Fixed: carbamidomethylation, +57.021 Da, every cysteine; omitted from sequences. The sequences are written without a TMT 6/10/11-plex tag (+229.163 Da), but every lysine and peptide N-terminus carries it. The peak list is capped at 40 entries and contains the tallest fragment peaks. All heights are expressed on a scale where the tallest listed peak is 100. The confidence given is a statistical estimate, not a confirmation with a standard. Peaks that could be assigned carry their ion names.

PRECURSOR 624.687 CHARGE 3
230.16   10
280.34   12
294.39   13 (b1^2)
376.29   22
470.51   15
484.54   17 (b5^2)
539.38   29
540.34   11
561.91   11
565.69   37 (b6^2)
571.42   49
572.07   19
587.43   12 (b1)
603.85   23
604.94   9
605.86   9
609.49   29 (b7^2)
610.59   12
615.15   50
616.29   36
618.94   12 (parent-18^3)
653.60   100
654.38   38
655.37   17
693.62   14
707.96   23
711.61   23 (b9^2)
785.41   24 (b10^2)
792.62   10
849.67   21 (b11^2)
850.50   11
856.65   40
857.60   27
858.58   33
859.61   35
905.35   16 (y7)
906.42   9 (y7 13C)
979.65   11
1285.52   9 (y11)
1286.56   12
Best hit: KPSPVYSFGFER (0.99)
Formula: C83[13C]8H136N18[15N]2O22 | Theoretical neutral mass: 1871.0347 Da | Matched intensity: 25% | Protein: Zinc transporter 6 (SLC30A6, Q6NXT4) | Species: Homo sapiens | Observed mass: 1871.039 Da | Order taken from the database: P2-V5, F8-G9

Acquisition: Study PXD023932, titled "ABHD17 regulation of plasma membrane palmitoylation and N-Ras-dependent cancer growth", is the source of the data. Source organism: Homo sapiens. The sample: strain: OCI-AML3; material: cells. Digestion: trypsin. Peptide fragmentation: CID. MS2 resolution: low (0.5 m/z tolerance).